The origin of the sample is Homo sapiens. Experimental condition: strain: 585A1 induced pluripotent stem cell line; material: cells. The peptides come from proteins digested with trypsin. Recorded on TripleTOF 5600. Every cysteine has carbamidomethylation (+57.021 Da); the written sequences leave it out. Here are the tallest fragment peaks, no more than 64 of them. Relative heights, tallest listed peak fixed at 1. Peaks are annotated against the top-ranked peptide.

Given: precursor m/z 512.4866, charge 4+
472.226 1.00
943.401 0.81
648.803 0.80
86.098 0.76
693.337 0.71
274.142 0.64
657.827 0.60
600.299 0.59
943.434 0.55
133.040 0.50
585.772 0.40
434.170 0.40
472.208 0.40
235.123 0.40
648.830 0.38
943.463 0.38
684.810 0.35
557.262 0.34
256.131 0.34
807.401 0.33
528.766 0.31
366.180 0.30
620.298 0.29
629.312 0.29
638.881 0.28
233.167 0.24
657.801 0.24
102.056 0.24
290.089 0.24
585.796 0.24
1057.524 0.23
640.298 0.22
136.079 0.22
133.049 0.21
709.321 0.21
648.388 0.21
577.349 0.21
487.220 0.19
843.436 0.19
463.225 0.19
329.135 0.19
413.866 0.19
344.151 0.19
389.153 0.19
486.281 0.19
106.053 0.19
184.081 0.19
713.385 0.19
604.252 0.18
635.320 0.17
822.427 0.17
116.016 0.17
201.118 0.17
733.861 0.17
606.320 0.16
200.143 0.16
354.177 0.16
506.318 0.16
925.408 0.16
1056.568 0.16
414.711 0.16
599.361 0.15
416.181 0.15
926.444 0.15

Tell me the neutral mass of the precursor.
2045.917 Da, obtained as 4 × (m/z − 1.00728).

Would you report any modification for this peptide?
No, none to report.

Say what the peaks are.
106.053 y1, 274.142 y3, 434.170 y4, 235.123 b2, 600.299 b5, 713.385 b6, 414.711 b7^2, 943.434 b8, 472.208 b8^2, 528.766 b9^2, 585.772 b10^2, 629.312 b11^2, 657.801 b12^2, 693.337 b13^2, 807.401 b15^2, 256.131 y3-H2O, 354.177 b3-H2O, 925.408 b8-H2O, 463.225 b8-H2O^2, 620.298 b11-H2O^2, 648.803 b12-H2O^2, 684.810 b13-NH3^2, 733.861 b14-H2O^2, 344.151 internal IDD, 366.180 internal HDI, 389.153 internal VEC, 86.098 immonium L/I, 102.056 immonium E

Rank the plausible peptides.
{"HPHDIIDDINSGAVECPAS": "high, 99%"}